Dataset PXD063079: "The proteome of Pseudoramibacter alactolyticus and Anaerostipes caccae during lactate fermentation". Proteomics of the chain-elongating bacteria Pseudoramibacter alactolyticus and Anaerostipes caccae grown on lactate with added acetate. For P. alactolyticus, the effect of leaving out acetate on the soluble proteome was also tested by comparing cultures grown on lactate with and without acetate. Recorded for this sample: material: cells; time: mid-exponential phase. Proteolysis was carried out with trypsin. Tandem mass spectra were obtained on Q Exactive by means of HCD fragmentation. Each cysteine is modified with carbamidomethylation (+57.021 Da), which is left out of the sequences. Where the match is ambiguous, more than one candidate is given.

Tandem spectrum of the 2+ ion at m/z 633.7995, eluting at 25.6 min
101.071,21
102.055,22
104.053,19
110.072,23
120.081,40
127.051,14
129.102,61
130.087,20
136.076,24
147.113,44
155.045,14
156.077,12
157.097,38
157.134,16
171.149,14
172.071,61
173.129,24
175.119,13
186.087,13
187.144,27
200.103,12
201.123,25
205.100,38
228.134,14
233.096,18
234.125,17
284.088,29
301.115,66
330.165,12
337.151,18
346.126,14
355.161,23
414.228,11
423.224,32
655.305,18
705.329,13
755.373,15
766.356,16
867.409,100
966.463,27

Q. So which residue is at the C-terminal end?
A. Lysine (K)

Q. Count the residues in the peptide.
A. 11 residues long.

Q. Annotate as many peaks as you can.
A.
102.055: immonium E
120.081: immonium F
129.102: y1-H2O
130.087: y1-NH3
147.113: y1
155.045: b2-NH3
172.071: b2
173.129: int. VT-CO
201.123: int. VT
284.088: b3-NH3
301.115: b3
330.165: int. EVT
346.126: int. TED
423.224: y3
766.356: y6
867.409: y7

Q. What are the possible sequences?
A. GNEVTEDVFEK (confident, 99%)

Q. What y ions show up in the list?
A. y1, y3, y6 and y7.

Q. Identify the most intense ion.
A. m/z 867.409 is labelled y7, which refers to the last 7 residues (TEDVFEK), charge 1+.